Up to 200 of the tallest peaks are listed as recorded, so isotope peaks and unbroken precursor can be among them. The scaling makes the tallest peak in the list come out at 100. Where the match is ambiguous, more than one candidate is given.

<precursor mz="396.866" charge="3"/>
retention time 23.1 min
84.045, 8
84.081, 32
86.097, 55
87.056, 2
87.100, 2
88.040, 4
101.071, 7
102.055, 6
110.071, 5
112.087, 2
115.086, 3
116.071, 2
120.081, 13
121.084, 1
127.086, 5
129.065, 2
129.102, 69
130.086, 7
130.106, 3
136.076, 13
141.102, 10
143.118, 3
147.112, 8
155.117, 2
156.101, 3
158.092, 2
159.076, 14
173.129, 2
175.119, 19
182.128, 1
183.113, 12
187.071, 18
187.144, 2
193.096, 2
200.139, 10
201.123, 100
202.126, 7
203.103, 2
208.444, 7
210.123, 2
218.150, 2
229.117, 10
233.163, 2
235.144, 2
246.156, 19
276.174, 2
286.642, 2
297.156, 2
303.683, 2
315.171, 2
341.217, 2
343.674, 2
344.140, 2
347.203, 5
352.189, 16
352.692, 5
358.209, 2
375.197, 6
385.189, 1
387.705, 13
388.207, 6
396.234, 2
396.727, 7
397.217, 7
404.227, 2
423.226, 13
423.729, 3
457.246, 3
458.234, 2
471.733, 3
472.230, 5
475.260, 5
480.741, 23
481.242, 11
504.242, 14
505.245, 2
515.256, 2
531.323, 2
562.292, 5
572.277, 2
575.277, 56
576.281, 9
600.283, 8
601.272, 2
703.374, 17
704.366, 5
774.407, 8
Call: DLDAAKAEEAR [0.99]
Modified residues: none
Molecular formula: C48H81N15O20
Theoretical neutral mass: 1187.5782 Da
Bonds covered: 9 of 10
From protein: ATP synthase epsilon chain (atpC, A0A0J5WWF7)
Fragment matches: a2 201.123, y5 575.277, L/I immonium 86.097, K-NH3 immonium 84.081, y9^2+ 480.741, y1 175.119, y2 246.156, int. DA 187.071, y6 703.374, y6^2+ 352.189, int. DA-CO 159.076, y4 504.242, y8^2+ 423.226, y7^2+ 387.705, y9^2+ 13C 481.242, int. AK 200.139, b2 229.117, y5 13C 576.281, y7 774.407, E-H2O immonium 84.045, a2 13C 202.126, y7^2+ 13C 388.207, y3 375.197, E immonium 102.055, y6^2+ 13C 352.692, a1 88.040, y8^2+ 13C 423.729, y9-H2O^2+ 471.733, R-NH3 immonium 112.087, y4 13C 505.245, y6-NH3^2+ 343.674, L/I immonium 13C 87.100, b3 344.140, y1-NH3 158.092

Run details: Taxonomy: Burkholderia sp. H5.7(2011). Experimental condition: strain: SRS-46; genome: SAMN08567954; material: cells; treatment: uranyl nitrate; dose: 1000 µM uranium; time: 1 day; medium: 4 M medium with 0.04% yeast extract. Protein cleavage by trypsin. Measured on Q Exactive.